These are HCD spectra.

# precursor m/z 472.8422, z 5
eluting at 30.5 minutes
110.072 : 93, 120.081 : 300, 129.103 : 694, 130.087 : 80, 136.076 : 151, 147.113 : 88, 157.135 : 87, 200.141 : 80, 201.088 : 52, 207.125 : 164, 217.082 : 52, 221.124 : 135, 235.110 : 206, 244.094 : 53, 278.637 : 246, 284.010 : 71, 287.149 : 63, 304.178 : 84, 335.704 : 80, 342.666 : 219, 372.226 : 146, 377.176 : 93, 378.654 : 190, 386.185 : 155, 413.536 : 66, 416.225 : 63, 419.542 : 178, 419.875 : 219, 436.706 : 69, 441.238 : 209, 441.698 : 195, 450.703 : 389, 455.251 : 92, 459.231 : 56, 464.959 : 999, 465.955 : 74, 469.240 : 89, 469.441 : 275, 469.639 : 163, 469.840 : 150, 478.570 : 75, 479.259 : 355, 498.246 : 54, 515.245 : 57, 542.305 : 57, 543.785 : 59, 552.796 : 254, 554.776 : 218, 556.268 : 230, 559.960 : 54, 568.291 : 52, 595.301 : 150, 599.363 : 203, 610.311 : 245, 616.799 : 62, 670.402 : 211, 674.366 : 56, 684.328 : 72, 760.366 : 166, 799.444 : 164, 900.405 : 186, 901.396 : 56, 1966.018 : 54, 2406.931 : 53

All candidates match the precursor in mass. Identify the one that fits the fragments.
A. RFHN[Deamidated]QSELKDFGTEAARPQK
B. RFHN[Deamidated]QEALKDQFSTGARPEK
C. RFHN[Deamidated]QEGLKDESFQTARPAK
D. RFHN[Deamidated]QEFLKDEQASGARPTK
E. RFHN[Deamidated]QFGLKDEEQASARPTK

RFHN[Deamidated]QSELKDFGTEAARPQK (A). Match counts for b and y ions: 21 for A, 8 for B, 8 for C, 8 for D and 8 for E.

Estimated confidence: 98%
Fragment matches:
- 129.10: y1-H2O
- 450.70: b7++
- 479.26: y9++
- 120.08: imm F
- 469.44: parent-NH3^5
- 552.80: y10++
- 278.64: b4++
- 610.31: y11++
- 556.27: b4
- 419.88: b10+++ M+1
- 342.67: b5++
- 670.40: y6
- 441.24: b3
- 599.36: y5
- 441.70: b7-H2O++
- 900.41: b7
- 419.54: b10+++
- 799.44: y7
- 469.64: parent-NH3^5 M+1
- 386.19: b6++
- 469.84: parent-NH3^5 M+2
- 372.23: y3
- 221.12: b3++
- 110.07: imm H
- 377.18: b6-H2O++
- 469.24: parent-H2O^5
- 147.11: y1
- 304.18: b2
- 130.09: y1-NH3
- 335.70: y6++
- 684.33: b5
- 287.15: b2-NH3
- 543.79: y10-H2O++
- 674.37: y12++
- 498.25: b8-H2O++
- 244.09: internal N[Deamidated]Q
- 217.08: internal SE
- 201.09: internal EA